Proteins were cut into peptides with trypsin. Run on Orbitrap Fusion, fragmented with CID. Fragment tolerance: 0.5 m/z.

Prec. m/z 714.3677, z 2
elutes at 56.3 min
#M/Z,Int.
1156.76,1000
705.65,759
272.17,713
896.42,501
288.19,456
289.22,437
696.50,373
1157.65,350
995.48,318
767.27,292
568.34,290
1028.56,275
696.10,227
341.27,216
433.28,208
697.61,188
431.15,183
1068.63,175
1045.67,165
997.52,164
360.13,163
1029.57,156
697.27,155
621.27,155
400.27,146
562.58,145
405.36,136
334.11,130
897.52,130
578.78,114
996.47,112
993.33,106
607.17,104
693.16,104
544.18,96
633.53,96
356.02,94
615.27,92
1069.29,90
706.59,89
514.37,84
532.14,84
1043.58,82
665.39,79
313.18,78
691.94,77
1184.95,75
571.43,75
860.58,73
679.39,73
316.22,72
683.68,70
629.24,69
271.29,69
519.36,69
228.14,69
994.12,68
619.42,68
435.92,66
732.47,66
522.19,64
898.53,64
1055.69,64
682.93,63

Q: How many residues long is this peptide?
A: 13 residues.

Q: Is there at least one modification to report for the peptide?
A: Negative.

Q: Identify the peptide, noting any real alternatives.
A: VSFVVEAQHAANR, 99%

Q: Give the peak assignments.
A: 705.65 prec-H2O++, 272.17 y2-NH3, 896.42 y8, 696.50 y6, 995.48 y9, 767.27 y7, 568.34 y5, 433.28 b4, 431.15 y4, 1068.63 b10, 997.52 b9, 360.13 y3, 621.27 y11++, 405.36 a4, 334.11 b3, 897.52 y8 isotope, 996.47 y9 isotope, 514.37 b5-H2O, 532.14 b5, 860.58 b8, 679.39 y6-NH3, 316.22 b3-H2O, 271.29 y2-H2O, 732.47 b7

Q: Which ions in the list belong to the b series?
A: b3, b4, b5, b7, b8, b9 and b10.